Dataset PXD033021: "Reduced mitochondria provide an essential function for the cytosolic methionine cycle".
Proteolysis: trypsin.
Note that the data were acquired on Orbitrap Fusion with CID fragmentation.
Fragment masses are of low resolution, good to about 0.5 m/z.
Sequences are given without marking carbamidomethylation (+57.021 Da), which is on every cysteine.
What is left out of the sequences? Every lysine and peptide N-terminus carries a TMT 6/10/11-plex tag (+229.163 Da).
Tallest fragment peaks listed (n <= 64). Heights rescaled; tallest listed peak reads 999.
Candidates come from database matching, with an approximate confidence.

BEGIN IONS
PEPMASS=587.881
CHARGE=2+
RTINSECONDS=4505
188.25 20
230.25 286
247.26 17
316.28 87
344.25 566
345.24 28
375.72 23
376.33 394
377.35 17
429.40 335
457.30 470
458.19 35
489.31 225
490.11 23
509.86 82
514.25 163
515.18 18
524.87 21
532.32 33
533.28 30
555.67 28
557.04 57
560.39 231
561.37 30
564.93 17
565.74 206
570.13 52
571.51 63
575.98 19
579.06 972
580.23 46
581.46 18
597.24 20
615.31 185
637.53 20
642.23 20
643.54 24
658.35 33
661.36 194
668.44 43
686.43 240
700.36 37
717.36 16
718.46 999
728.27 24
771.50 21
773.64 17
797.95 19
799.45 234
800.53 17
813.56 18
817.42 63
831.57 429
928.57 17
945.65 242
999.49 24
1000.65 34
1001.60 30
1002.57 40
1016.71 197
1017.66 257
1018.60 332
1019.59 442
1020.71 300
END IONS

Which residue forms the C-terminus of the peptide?
Lysine, symbol K.

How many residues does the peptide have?
It has 7 residues.

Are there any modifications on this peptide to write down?
No, none.

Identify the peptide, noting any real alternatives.
NIGTALK (prob. 0.99)

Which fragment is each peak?
  316.28 a1
  344.25 b1
  376.33 y1
  377.35 y1 iso1
  429.40 a2
  457.30 b2
  458.19 b2 iso1
  489.31 y2
  514.25 b3
  515.18 b3 iso1
  560.39 y3
  561.37 y3 iso1
  579.06 precursor-H2O(2+)
  615.31 b4
  643.54 y4-H2O
  658.35 a5
  661.36 y4
  668.44 b5-H2O
  686.43 b5
  700.36 y5-H2O
  718.46 y5
  771.50 a6
  799.45 b6
  800.53 b6 iso1
  813.56 y6-H2O
  831.57 y6

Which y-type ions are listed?
y1, y2, y3, y4, y5 and y6.